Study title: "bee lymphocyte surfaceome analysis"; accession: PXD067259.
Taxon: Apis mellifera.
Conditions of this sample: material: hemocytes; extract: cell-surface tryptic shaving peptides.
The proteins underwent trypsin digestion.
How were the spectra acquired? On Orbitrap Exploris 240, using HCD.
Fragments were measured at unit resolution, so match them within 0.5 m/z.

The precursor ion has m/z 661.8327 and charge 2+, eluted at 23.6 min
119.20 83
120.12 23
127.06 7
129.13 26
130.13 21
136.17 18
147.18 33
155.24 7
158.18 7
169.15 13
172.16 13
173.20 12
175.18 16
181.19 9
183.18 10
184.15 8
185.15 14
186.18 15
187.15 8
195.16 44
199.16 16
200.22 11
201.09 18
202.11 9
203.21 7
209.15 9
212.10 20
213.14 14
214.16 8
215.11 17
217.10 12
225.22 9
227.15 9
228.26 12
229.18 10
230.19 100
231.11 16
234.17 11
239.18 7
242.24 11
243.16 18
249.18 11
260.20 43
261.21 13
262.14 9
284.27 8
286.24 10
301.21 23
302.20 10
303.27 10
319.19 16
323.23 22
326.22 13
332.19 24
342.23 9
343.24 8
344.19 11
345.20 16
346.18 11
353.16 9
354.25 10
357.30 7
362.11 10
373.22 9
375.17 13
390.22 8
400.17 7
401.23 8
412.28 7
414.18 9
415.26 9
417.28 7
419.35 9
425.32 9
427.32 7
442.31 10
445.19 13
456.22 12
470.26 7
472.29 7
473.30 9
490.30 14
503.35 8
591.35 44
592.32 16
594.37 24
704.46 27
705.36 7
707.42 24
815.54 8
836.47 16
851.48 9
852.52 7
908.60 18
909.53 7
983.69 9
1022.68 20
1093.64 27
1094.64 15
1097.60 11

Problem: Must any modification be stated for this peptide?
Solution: No reportable modification.

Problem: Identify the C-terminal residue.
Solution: Residue: lysine (K).

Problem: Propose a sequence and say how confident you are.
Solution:
1. TQANGFITDDIK - 99%

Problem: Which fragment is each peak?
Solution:
m/z 120.12: Imm-F
m/z 129.13: y1-H2O
m/z 147.18: y1
m/z 212.10: b2-H2O
m/z 230.19: b2
m/z 242.24: y2-H2O
m/z 260.20: y2
m/z 284.27: b3-NH3
m/z 301.21: b3
m/z 357.30: y3-H2O
m/z 375.17: y3
m/z 415.26: b4
m/z 473.30: y4-NH3
m/z 490.30: y4
m/z 591.35: y5
m/z 592.32: y5 isotope
m/z 704.46: y6
m/z 705.36: y6 isotope
m/z 815.54: b8-H2O
m/z 851.48: y7
m/z 908.60: y8
m/z 909.53: y8 isotope
m/z 1022.68: y9
m/z 1093.64: y10
m/z 1094.64: y10 isotope

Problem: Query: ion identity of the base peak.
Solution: It is b2 at m/z 230.19: the first 2 residues (TQ), charge 1+.

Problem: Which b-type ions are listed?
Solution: b2, b3 and b4.

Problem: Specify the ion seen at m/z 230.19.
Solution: m/z 230.19 corresponds to b2, i.e. the first 2 residues (TQ), charge 1+.

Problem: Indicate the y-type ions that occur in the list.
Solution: y1, y2, y3, y4, y5, y6, y7, y8, y9 and y10.